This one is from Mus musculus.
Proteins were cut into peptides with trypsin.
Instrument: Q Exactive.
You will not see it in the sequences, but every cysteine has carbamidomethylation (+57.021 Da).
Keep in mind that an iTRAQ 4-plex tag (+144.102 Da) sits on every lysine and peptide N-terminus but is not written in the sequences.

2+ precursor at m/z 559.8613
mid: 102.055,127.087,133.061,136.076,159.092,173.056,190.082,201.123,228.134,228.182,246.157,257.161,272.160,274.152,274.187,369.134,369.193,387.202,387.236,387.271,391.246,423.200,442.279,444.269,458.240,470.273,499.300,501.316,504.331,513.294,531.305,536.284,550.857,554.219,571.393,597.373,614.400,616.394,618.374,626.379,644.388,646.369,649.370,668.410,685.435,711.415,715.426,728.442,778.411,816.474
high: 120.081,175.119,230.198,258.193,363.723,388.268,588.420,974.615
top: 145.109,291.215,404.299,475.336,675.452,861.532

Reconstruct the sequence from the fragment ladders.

Precursor m/z 559.8613, charge 2+, neutral mass 1117.708 Da.

y series, C-terminal residue first, counted from water plus a proton (19.018):
y1 291.215: +272.197 = K(+144.10)
y2 404.299: +113.084 = L/I
y3 475.336: +71.037 = A
y4 588.420: +113.084 = L/I
y5 675.452: +87.032 = S
y6 861.532: +186.080 = W
MH+ exceeds the last y ion by 257.18, corresponding to L/I with the terminal +144.10

Reading the b ions from the N-terminus, with a proton (1.007) as the start:
b1 258.193: +257.186 = L/I with the terminal +144.10
b2 444.269: +186.076 = W
b3 531.305: +87.036 = S
b4 644.388: +113.083 = L/I
b5 715.426: +71.038 = A
From the last b ion up to MH+ less water: 385.28 = a gap that fits K(+144.10) + L/I (order open)

This spectrum was matched to LWSLALK, which has a computed mass of 1117.710 Da. Telling L from I takes more than these masses.

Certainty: 99%
Fragment assignments: 291.22 is y(1), 145.11 is whole tag, 861.53 is y(6), 675.45 is y(5), 475.34 is y(3), 404.30 is y(2), 258.19 is b(1), 588.42 is y(4), 230.20 is a(1), 513.29 is b(3)-H2O, 715.43 is b(5), 531.31 is b(3), 626.38 is b(4)-H2O, 159.09 is imm(W), 644.39 is b(4), 272.16 is internal-SLA, 274.19 is y(1)-NH3, 387.27 is y(2)-NH3, 387.20 is internal-WSL, 369.19 is internal-WSL-H2O, 571.39 is y(4)-NH3, 444.27 is b(2), 201.12 is internal-SL, 458.24 is internal-WSLA, 550.86 is prec-H2O^2, 616.39 is a(4)